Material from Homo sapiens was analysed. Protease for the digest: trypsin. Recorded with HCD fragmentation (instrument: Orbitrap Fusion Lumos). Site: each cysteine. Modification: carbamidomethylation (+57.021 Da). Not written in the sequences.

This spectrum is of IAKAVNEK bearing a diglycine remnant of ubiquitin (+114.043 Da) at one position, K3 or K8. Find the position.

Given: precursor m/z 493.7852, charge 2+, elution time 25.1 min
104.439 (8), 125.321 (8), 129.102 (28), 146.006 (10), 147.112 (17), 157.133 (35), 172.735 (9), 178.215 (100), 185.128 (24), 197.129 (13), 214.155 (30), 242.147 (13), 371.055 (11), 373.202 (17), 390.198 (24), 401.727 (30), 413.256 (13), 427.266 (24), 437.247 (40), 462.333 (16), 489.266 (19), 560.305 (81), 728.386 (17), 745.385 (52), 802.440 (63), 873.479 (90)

The peptide is IAK[GG]AVNEK, with the modification on K3. A fit to b3 at 427.266, y4 at 489.266 and y5 at 560.305 is obtained with K3 and not with K8.

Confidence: 99%
What each peak is: 129.10 y1-H2O, 147.11 y1, 157.13 a2, 185.13 b2, 390.20 y3, 401.73 y6^2, 427.27 b3, 437.25 y7^2, 489.27 y4, 560.31 y5, 802.44 y6, 873.48 y7